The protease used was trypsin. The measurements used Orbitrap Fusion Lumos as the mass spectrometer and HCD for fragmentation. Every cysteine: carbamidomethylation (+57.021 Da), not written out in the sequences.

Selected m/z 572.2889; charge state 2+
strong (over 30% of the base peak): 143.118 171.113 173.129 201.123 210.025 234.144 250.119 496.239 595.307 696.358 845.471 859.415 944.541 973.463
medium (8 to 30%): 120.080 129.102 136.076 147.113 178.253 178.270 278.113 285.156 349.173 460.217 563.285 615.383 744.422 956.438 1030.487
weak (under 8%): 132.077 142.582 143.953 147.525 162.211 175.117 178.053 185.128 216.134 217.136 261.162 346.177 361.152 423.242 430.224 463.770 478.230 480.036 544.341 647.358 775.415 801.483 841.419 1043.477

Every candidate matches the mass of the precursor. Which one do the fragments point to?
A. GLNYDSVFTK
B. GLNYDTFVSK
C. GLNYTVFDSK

It's C: GLNYTVFDSK.

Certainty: 99%
Marked peaks: 120.080 Imm-F, 129.102 y1-H2O+, 136.076 Imm-Y, 143.118 a2+, 147.113 y1+, 171.113 b2+, 216.134 y2-H2O+, 234.144 y2+, 250.119 internal NY-CO, 278.113 internal NY, 285.156 b3+, 349.173 y3+, 478.230 y4-H2O+, 496.239 y4+, 563.285 precursor-H2O++, 595.307 y5+, 696.358 y6+, 841.419 y7-H2O+, 859.415 y7+, 956.438 y8-NH3+, 973.463 y8+
Further peaks fit a co-eluting peptide: TVVTEAGNLLK (2+), giving 201.123 b2+, 615.383 y6+, 744.422 y7+, 845.471 y8+, 944.541 y9+